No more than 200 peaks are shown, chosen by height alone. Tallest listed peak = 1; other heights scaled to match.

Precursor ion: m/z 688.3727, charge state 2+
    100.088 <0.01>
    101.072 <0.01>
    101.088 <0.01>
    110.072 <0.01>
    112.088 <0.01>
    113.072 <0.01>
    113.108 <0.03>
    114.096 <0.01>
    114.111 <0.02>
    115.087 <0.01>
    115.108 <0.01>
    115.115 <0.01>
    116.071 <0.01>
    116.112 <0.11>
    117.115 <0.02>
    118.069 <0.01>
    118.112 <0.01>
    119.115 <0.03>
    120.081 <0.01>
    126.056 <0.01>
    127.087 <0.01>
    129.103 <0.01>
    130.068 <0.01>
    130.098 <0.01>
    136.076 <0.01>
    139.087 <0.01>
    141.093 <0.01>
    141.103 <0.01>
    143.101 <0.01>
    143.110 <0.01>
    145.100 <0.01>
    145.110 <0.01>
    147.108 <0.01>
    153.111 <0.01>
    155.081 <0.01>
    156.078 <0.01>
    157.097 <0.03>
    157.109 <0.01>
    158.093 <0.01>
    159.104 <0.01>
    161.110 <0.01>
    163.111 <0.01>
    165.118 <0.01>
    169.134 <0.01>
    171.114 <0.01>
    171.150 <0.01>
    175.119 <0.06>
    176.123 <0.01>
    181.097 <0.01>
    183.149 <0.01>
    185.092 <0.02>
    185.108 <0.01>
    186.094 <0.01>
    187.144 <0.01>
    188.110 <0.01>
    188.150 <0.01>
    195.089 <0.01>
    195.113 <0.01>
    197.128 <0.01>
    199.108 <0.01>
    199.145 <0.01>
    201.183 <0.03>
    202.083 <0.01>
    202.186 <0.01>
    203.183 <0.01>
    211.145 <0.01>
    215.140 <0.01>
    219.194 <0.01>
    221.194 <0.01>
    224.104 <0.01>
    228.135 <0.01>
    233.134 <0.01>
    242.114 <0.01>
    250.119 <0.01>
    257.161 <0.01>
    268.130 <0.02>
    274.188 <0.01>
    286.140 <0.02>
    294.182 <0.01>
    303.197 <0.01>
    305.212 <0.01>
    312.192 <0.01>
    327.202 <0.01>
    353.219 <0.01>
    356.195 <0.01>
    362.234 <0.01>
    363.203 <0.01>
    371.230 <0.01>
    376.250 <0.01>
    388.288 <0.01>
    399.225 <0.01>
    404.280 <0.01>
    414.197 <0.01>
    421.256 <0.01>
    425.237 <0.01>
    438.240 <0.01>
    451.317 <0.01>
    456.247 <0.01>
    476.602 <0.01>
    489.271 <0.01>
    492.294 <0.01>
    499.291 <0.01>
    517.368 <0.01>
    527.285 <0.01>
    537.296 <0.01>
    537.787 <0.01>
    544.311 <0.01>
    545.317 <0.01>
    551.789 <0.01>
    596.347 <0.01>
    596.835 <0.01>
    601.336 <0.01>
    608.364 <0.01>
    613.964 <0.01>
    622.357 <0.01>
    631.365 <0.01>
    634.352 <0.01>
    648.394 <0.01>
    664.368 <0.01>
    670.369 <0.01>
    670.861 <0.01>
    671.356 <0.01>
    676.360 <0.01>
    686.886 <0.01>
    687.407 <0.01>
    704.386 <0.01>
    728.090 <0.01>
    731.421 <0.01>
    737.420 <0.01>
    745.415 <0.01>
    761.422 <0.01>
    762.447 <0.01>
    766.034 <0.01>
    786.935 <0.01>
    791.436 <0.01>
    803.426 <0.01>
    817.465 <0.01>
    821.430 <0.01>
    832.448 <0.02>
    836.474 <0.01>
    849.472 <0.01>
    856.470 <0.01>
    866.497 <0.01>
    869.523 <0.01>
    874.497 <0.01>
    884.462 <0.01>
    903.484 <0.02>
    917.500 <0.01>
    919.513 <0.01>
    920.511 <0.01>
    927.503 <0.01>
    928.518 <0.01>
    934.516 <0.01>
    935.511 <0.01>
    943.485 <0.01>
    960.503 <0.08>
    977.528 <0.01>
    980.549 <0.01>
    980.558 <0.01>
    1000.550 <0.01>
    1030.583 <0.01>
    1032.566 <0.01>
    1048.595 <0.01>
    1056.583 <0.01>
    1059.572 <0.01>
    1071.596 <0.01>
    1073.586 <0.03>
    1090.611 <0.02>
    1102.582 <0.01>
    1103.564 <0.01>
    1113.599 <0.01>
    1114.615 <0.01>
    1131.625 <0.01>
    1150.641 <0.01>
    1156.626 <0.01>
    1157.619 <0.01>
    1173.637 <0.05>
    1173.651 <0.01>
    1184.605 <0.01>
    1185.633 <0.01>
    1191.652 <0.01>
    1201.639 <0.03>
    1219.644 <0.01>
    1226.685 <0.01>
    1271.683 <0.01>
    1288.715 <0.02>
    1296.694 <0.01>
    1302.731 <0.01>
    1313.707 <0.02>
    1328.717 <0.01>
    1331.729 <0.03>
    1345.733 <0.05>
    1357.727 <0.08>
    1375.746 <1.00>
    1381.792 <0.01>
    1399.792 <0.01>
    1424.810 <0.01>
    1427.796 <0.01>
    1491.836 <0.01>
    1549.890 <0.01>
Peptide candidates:
- SPTLGASNRAFVR (confidence 99%)
PTMs: none
Chemical formula: C59H98N20O18
Calculated mass: 1374.7368 Da
Matched intensity: 72%
Bonds covered: 11 of 12
Species: Homo sapiens
Peaks accounted for:
y1 +R 175.12
y2 +V 274.19
y3 +F 421.26
y4 +A 492.29
y5 +R 648.39
y7 +SN 849.47
y7++ 425.24
y8 +A 920.51
y9 +G 977.53
y9++ 489.27
y10 +L 1090.61
y11 +T 1191.65
y12 +P 1288.72
b2 +SP 185.09
b3 +T 286.14
b4 +L 399.23
b5 +G 456.25
b6 +A 527.29
b9 +SNR 884.46
b11++ +AF 551.79
b12 +V 1201.64
y1-H2O 157.11
y1-NH3 158.09
y2-NH3 257.16
y5-NH3 631.37
y6-NH3 745.42
y7-NH3 832.45
y8-NH3 903.48
y9-NH3 960.50
y10-NH3 1073.59
y10-NH3++ 537.30
y11-H2O 1173.65
y12-NH3 1271.68
b3-H2O 268.13
b5-H2O 438.24
b12-NH3 1184.61
a2 157.10
a4 371.23
a6 499.29
a9 856.47
a12 1173.64
prec 1375.75
PTL-H2O internal 294.18
PTL internal 312.19
imm R-NH3 112.09
tag reporter 113.11
tag reporter 114.11
tag reporter 115.11
tag reporter 115.12
tag reporter 116.11
tag reporter 117.12
tag reporter 118.11
tag reporter 119.12
y1 M+1 176.12
b2 M+1 186.09

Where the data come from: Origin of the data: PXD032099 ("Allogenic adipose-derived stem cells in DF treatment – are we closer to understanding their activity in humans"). Biological source: Homo sapiens. Cleavage enzyme: trypsin. Instrument: Q Exactive. Fragment m/z values are singly charged equivalents where a charge could be assigned, and as recorded otherwise.